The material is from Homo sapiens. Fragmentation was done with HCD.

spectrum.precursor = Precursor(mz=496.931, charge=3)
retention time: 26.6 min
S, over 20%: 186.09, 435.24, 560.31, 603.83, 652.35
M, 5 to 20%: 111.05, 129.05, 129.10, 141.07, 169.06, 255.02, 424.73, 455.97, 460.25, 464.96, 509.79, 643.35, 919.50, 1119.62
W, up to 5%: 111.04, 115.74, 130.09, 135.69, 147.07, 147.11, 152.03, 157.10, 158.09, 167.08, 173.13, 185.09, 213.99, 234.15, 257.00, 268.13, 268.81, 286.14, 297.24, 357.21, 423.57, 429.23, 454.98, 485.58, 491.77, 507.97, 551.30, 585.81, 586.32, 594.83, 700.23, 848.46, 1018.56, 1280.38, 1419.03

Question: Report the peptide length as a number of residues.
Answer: It has 16 residues.

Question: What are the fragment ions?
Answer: [(129.10, "y1-H2O"), (130.09, "y1-NH3"), (147.11, "y1"), (157.10, "internal-PS-CO"), (158.09, "a2"), (167.08, "internal-PS-H2O"), (169.06, "b2-NH3"), (185.09, "internal-PS"), (186.09, "b2"), (234.15, "y2"), (268.13, "internal-PST-H2O"), (286.14, "internal-PST"), (424.73, "y9 2+"), (435.24, "y14 3+"), (460.25, "y10 2+"), (509.79, "y11 2+"), (551.30, "y12-H2O 2+"), (560.31, "y12 2+"), (594.83, "y13-H2O 2+"), (603.83, "y13 2+"), (643.35, "y14-H2O 2+"), (652.35, "y14 2+"), (848.46, "y9"), (919.50, "y10"), (1018.56, "y11"), (1119.62, "y12")]

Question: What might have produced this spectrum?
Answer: ANPSTVAGRVSAGSSK, 99%